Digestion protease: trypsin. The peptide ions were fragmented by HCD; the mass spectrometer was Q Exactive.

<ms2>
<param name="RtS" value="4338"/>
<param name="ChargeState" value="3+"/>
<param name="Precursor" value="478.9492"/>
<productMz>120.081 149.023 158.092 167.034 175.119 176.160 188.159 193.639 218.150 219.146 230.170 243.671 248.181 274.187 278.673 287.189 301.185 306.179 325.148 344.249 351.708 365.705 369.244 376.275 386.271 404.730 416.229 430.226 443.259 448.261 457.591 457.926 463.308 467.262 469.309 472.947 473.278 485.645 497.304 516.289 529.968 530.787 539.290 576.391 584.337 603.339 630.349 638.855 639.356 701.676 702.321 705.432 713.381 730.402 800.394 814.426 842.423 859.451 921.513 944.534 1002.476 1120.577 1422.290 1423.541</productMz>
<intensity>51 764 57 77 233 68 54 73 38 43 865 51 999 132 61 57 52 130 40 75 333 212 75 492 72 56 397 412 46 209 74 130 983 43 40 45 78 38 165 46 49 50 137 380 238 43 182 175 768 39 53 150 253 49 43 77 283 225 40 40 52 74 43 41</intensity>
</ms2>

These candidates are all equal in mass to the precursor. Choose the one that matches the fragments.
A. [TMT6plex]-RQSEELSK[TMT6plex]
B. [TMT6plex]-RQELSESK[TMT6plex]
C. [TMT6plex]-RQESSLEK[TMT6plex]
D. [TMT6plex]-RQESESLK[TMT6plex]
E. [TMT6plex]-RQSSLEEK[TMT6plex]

Select A ([TMT6plex]-RQSEELSK[TMT6plex]). b and y ions matched to peaks: 12 for A, 5 for B, 7 for C, 10 for D and 5 for E.

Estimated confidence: 99%
Fragment ions: b1 2+ (193.639), cleaved tag (230.170), b3 2+ (301.185), b4 2+ (365.705), y1 (376.275), b1 (386.271), b5 2+ (430.226), y2 (463.308), p-H2O 3+ (472.947), p-NH3 3+ (473.278), b2-NH3 (497.304), y3 (576.391), b3-NH3 (584.337), y4 (705.432), b4-NH3 (713.381), b4 (730.402), b5-NH3 (842.423), b5 (859.451), y6 (921.513)